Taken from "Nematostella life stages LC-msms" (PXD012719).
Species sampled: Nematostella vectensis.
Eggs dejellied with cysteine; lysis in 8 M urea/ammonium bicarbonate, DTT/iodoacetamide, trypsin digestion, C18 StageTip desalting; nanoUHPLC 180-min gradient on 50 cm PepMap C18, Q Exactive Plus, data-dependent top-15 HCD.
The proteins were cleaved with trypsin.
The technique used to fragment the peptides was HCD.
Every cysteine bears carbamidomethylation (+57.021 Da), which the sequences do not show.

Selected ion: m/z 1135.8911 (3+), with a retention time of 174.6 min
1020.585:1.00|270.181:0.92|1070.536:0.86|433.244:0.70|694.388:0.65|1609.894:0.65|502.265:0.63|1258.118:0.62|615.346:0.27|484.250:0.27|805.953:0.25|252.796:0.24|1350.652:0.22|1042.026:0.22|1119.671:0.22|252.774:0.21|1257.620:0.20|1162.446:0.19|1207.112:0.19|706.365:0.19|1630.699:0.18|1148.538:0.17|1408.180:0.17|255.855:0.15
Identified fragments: 270.181 is b2; 433.244 is b3; 484.250 is y4; 694.388 is y6; 706.365 is b5; 1020.585 is y9; 1042.026 is y18²⁺; 1070.536 is y19²⁺; 1257.620 is y22²⁺; 1350.652 is y23²⁺; 1609.894 is y14
Possible identities:
  [Carbamyl]-LLYCLWTCLGQDDDPFFVVPTKPLPPDR [0.35]
  something unlisted [0.65]